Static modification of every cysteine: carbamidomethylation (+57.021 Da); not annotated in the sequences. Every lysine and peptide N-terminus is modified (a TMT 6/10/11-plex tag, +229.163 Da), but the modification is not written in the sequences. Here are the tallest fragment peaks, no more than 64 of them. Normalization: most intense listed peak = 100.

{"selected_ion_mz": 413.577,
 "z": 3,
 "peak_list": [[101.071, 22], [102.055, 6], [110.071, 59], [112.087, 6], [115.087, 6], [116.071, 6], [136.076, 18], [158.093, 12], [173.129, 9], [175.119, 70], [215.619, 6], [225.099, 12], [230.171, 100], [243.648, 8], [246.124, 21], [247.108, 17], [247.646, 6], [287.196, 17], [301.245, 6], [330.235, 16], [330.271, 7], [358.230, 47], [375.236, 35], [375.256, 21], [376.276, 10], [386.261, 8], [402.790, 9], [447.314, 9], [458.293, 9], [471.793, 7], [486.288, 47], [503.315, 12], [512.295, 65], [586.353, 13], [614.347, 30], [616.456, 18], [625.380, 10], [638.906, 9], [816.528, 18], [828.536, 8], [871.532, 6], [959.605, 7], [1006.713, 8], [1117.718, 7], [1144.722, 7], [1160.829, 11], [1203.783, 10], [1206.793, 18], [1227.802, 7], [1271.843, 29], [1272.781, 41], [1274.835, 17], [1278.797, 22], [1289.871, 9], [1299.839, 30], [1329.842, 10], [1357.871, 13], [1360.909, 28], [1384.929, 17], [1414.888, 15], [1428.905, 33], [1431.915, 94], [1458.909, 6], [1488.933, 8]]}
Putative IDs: {"GAQQIHSIR": "firm, 99%"}
Mods: only the fixed ones
Molecular formula: C50[13C]4H92N17[15N]O15
Theoretical neutral mass: 1237.7094 Da
Explained intensity: 44%
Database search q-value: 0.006
From protein: Transcriptional repressor p66-alpha (GATAD2A, Q86YP4)
Location: 250-258
Species: Homo sapiens
Neutral mass: 1237.709 Da
Order taken from the database: S7-I8
Peak labels:
- 175.12: y(1)
- 375.24: y(3)
- 512.30: y(4)
- 625.38: y(5)
- 287.20: b(1)
- 358.23: b(2)
- 486.29: b(3)
- 614.35: b(4)
- 158.09: y(1)-17
- 247.65: y(4)-18(2+)
- 330.24: a(2)
- 458.29: a(3)
- 586.35: a(4)
- 101.07: imm(Q)
- 110.07: imm(H)
- 112.09: imm(R-17)
- 230.17: tag ion

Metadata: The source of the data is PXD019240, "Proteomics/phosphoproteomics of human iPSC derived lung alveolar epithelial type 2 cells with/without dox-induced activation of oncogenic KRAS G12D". Taxonomy: Homo sapiens. Experimental condition: strain: iPSC line with NKX2-1 GFP and SFTPC tdTomato reporters; material: iPSC-derived alveolar epithelial type 2 cells; genotype: doxycycline-inducible KRAS G12D in AAVS1; extract: whole proteome; tmt mix: doxycycline vs vehicle. The digesting enzyme was trypsin. These spectra were measured on Q Exactive HF-X. The software merged each recognised isotope cluster into one peak at charge 1.